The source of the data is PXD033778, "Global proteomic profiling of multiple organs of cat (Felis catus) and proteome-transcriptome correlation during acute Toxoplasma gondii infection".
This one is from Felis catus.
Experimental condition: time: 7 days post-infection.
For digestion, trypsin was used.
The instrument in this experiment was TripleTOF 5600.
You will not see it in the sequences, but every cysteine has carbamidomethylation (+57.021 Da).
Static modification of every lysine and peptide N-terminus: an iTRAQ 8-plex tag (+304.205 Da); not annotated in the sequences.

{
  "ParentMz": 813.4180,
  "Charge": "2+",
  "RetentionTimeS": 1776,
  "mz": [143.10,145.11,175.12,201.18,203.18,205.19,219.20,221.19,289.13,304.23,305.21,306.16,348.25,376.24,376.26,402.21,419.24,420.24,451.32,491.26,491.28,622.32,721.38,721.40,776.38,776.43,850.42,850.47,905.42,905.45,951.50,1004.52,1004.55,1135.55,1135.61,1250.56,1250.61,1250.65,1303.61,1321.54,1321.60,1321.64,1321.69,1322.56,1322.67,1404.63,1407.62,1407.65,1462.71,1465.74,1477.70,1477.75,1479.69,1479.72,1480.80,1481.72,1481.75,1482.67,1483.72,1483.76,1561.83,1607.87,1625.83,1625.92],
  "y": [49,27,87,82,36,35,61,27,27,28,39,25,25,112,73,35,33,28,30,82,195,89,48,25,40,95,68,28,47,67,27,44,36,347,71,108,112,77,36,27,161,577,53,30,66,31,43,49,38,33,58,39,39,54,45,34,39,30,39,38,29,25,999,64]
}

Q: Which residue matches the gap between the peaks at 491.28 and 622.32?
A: Gap 131.04: methionine (M), residue mass 131.04.

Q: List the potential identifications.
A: ADMVETQQLMR [0.99]

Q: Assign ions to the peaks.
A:
y1	175.12
y2	306.16
y3	419.24
y7	905.45
y8	1004.52
y9	1135.55
y10	1250.61
b1	376.24
b2	491.28
b3	622.32
b4	721.38
b5	850.42
y2-NH3	289.13
y3-NH3	402.21
a1	348.25
parent	1625.83
intact tag	305.21

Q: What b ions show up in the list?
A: b1, b2, b3, b4 and b5.

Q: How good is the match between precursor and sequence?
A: Computed m/z 813.4183, giving -0.3 ppm error.

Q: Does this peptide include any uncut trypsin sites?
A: Missed cleavages: none.

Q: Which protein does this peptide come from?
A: EH domain containing 2 (EHD2, A0ABI8ACV1), residues 221 to 231.